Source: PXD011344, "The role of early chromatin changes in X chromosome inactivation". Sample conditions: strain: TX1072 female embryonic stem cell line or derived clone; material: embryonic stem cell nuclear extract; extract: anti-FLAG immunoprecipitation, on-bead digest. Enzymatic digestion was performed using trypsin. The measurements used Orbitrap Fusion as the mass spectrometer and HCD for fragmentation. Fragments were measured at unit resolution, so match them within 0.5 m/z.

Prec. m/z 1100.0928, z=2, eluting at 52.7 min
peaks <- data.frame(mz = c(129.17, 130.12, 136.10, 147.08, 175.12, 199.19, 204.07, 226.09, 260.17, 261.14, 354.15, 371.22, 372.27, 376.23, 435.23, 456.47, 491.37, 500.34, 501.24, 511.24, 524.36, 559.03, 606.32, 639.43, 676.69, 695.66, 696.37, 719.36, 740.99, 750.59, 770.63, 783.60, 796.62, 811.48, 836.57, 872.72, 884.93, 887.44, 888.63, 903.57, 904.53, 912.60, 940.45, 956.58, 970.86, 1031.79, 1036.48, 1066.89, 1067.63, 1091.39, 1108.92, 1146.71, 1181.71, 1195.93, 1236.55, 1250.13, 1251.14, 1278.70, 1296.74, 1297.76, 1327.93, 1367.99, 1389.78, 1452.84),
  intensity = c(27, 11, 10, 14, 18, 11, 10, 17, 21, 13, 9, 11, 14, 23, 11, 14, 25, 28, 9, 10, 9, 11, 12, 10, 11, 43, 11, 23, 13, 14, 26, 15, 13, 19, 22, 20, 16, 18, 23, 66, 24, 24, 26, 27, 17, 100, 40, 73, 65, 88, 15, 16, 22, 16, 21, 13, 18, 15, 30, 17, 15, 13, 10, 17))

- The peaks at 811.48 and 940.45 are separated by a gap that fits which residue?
  A residue mass of 129.04, that of glutamate (E), matches the observed gap of 128.97.

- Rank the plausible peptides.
  RLWQQVELKDAILDDSAAK, probability 0.99

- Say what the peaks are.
  129.17 [a1 or y1-H2O] | 147.08 [y1] | 376.23 [y4] | 491.37 [y5] | 606.32 [y6] | 719.36 [y7] | 740.99 [b12++] | 811.48 [b6] | 872.72 [y16++] | 903.57 [y9] | 904.53 [y9 M+1] | 912.60 [a7 or b15++] | 940.45 [b7] | 1036.48 [b8-NH3] | 1091.39 [precursor-H2O++] | 1146.71 [y11] | 1181.71 [b9] | 1278.70 [b10-H2O] | 1296.74 [b10] | 1297.76 [b10 M+1] | 1452.84 [a12]

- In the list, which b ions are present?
  b6, b7, b9, b10 and b12.

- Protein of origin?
  Protein Daple (Ccdc88c, Q6VGS5), residues 840 to 858; number of other genes with the same peptide: 1.

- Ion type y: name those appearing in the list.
  y1, y4, y5, y6, y7, y9, y11 and y16.

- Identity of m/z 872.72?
  Peak at m/z 872.72, assigned y16++: the last 16 residues (QQVELKDAILDDSAAK), charge 2+.